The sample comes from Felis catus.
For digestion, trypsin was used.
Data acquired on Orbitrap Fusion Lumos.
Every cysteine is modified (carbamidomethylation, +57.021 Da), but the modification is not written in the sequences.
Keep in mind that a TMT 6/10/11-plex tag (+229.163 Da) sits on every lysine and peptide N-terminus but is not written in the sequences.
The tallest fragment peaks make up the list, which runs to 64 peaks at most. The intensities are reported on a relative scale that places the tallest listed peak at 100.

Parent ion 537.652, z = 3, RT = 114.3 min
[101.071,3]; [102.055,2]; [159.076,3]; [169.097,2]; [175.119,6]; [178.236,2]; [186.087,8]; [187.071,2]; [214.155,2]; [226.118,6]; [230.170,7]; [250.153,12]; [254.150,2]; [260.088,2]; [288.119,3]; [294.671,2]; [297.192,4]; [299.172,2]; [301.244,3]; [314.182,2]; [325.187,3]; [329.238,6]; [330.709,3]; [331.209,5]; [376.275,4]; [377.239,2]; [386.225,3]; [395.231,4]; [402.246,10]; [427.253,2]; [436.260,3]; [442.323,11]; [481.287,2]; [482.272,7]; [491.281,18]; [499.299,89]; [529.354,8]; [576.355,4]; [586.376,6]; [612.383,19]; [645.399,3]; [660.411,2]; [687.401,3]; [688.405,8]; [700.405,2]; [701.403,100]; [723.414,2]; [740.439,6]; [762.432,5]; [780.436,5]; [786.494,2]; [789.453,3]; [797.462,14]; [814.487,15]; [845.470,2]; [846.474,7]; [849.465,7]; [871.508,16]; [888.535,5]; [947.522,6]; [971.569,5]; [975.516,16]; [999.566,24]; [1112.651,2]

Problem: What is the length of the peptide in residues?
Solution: A total of 14 residues.

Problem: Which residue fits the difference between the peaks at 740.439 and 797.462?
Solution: The gap is 57.023, which matches glycine (G), residue mass 57.021.

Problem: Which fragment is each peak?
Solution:
ion	m/z
y1 +R	175.119
y3 +GV	331.209
y4 +A	402.246
y5 +P	499.299
y5^2+	250.153
y6 +L	612.383
y7 +Q	740.439
y8 +G	797.462
b1 +V	329.238
b2 +L	442.323
b3 +S	529.354
b4 +G	586.376
b5 +D	701.403
b6 +L	814.487
b7 +G	871.508
b8 +Q	999.566
b9 +L	1112.651
y3-NH3	314.182
y5-NH3	482.272
y7-NH3	723.414
y8-NH3	780.436
a1	301.244
a6	786.494
a8	971.569
int(PA)	169.097
int(GQ)	186.087
int(PAG)	226.118
int(SGD)	260.088
int(LGQ)	299.172
int(PAGV)	325.187
Imm-Q	101.071
intact tag	230.170

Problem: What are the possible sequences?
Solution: VLSGDLGQLPAGVR
Posterior probability: 0.99

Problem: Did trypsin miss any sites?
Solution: None were missed.

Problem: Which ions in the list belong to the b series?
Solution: b1, b2, b3, b4, b5, b6, b7, b8 and b9.